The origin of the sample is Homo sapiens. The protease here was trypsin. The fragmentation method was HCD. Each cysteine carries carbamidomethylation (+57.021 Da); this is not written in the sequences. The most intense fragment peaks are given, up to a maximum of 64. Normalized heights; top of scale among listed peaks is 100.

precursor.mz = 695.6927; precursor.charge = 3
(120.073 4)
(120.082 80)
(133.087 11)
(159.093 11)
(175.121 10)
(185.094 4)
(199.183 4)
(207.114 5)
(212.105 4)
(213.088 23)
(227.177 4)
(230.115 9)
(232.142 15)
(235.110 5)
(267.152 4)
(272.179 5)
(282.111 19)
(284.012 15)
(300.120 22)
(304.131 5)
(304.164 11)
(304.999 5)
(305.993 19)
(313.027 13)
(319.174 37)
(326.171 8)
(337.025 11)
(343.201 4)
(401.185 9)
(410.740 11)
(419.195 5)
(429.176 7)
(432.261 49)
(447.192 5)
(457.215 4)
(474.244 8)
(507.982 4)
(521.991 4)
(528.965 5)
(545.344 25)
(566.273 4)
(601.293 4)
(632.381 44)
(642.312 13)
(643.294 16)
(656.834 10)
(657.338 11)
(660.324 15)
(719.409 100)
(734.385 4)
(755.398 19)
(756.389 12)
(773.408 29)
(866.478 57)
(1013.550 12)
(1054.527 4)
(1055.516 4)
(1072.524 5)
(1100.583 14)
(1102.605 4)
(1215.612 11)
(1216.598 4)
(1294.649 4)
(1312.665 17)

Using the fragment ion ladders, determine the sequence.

Neutral precursor mass: 2084.056 Da, from m/z 695.6927 at charge 3+.

The y ions, taken from the C-terminus, build up from water plus a proton (19.018):
y1 175.121: +156.103 = R
y2 232.142: +57.021 = G
y3 319.174: +87.032 = S
y4 432.261: +113.087 = L/I
y5 545.344: +113.083 = L/I
y6 632.381: +87.037 = S
y7 719.409: +87.028 = S
y8 866.478: +147.069 = F
y9 1013.550: +147.072 = F
y10 1100.583: +87.033 = S
y11 1215.612: +115.029 = D
y12 1312.665: +97.053 = P
Whole peptide (MH+) minus the last y ion: 772.40 = an unassigned stretch

b series, reading in from the N-terminus, initial value a proton (1.007):
b2 230.115: +229.108 = tentatively Q + T, order unknown
b3 343.201: +113.086 = L/I
b4 474.244: +131.043 = M
b5 660.324: +186.080 = W
b6 773.408: +113.084 = L/I
b? 1072.524: +299.116 = an unassigned stretch

From these steps alone: {229.108}LMWLPDSFFSSLLSGR. I and L are not distinguished.

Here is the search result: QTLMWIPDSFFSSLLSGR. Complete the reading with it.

229.108: QT, 229.106 by calculation
Total: 2084.040 Da calculated, 2084.056 Da from the precursor.

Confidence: 99%
Ion assignments: 120.082 (Imm-F), 159.093 (Imm-W), 175.121 (y1+), 199.183 (internal LL-CO), 207.114 (internal SF-CO), 212.105 (b2-H2O+), 213.088 (b2-NH3+), 227.177 (internal LL), 230.115 (b2+), 232.142 (y2+), 235.110 (internal SF), 282.111 (internal PDS-H2O), 300.120 (internal PDS), 319.174 (y3+), 326.171 (b3-NH3+), 343.201 (b3+), 432.261 (y4+), 447.192 (internal PDSF), 457.215 (b4-NH3+), 474.244 (b4+), 545.344 (y5+), 632.381 (y6+), 642.312 (b5-H2O+), 643.294 (b5-NH3+), 656.834 (y12++), 657.338 (y12++ isotope), 660.324 (b5+), 719.409 (y7+), 755.398 (b6-H2O+), 773.408 (b6+), 866.478 (y8+), 1013.550 (y9+), 1072.524 (b9+), 1100.583 (y10+), 1215.612 (y11+), 1294.649 (y12-H2O+), 1312.665 (y12+)